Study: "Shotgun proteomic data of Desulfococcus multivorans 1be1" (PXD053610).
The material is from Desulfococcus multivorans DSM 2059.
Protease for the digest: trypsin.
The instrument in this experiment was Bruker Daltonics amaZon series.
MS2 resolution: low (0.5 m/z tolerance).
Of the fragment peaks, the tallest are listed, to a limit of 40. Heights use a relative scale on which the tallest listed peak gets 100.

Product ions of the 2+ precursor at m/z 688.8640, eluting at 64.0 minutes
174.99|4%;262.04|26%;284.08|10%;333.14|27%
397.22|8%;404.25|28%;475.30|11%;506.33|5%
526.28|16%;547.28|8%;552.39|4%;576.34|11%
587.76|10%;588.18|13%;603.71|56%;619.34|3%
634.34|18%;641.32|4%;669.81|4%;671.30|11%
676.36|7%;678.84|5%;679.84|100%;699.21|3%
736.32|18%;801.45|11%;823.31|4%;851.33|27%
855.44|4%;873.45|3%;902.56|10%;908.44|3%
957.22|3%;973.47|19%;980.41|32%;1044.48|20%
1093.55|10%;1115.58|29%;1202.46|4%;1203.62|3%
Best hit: AVLLEDC[Carbamidomethyl]TAAASR
Reliability: 99%
Error: +26.8 ppm; Matched intensity: 83%; Bonds covered: 11 of 12; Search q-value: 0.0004; Protein: Isochorismatase hydrolase (dsmv_3733, S7U6N9); Protein positions: 148-160; Organism: Desulfococcus multivorans; Precursor neutral mass: 1375.713 Da
Assigned peaks: 174.99 is y1; 262.04 is y2; 284.08 is b3; 333.14 is y3; 397.22 is b4; 404.25 is y4; 475.30 is y5; 526.28 is b5; 547.28 is y10++; 576.34 is y6; 603.71 is y11++; 641.32 is b6; 679.84 is parent-H2O++; 736.32 is y7; 801.45 is b7; 851.33 is y8; 902.56 is b8; 973.47 is b9; 980.41 is y9; 1044.48 is b10; 1093.55 is y10; 1115.58 is b11; 1202.46 is b12; 1203.62 is b12 iso1